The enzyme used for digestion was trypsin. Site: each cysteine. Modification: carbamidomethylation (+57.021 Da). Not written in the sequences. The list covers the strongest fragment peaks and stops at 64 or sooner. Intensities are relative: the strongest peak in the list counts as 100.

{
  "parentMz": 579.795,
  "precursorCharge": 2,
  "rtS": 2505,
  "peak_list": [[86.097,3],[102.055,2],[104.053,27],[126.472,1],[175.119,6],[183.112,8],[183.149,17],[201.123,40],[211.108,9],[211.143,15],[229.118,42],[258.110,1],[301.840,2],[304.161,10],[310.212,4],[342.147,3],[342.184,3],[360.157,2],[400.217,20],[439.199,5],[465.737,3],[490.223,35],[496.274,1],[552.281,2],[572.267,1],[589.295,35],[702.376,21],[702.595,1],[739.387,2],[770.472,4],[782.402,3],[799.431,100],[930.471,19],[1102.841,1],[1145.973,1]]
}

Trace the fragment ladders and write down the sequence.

The 2+ precursor ion, m/z 579.795, has neutral mass 1157.575 Da.

y ladder as read from the C-terminus, with water plus a proton (19.018) as the base:
y1 175.119: +156.101 = R
y2 304.161: +129.042 = E
y(n) 490.223: +186.062 = a mass that would fit W, or A + D, or E + G
y(n) 589.295: +99.072 = V
y(n) 702.376: +113.081 = L/I
y(n) 799.431: +97.055 = P
y(n) 930.471: +131.040 = M
Whole peptide (MH+) minus the last y ion: 228.11 = a mass that would fit D + L/I, or E + V, or M + P

Stepping through the b ions from the N-terminus, beginning from a proton (1.007):
b2 229.118: +228.111 = a mass that would fit D + L/I, or E + V, or M + P
b3 360.157: +131.039 = M

Reading, N- to C-terminus: <gap 228.111>MPLV<gap 186.062>ER (unresolved stretches are given as masses). Read L as L or I.

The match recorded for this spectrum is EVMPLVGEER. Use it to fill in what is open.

EV accounts for the 228.111 gap (calc. 228.111).
GE accounts for the 186.062 gap (calc. 186.064).
Peptide mass: 1157.575 Da (calculated).

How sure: very high
Marked peaks: 799.431 is y7; 229.118 is b2; 201.123 is a2; 589.295 is y5; 490.223 is y4; 104.053 is M immonium; 702.376 is y6; 400.217 is y7++; 930.471 is y8; 183.149 is internal-PL-CO; 211.143 is internal-PL; 304.161 is y2; 211.108 is b2-H2O; 175.119 is y1; 439.199 is b4-H2O; 310.212 is internal-PLV; 342.147 is b3-H2O; 86.097 is L/I immonium; 465.737 is y8++; 342.184 is internal-MPL; 782.402 is y7-NH3; 552.281 is b5-H2O; 360.157 is b3; 102.055 is a1; 496.274 is internal-PLVGE; 572.267 is y5-NH3